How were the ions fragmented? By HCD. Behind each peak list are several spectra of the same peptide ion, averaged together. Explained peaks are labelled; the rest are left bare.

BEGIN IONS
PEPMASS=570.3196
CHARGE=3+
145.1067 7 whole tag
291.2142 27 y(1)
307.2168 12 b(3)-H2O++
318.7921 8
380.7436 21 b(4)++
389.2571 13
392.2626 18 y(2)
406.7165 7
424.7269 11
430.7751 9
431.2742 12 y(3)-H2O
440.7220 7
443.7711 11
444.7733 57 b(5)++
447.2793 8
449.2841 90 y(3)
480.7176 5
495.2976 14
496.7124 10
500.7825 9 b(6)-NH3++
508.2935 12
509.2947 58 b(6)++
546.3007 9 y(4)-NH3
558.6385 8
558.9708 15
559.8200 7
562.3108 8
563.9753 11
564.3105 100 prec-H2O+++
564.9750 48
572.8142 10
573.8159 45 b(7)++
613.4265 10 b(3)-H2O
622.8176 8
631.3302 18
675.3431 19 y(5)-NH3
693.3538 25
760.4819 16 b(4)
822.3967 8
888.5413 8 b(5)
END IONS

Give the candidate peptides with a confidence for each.
1. (itraq4)-K(itraq4)LTEQEENGTK(itraq4) [99%]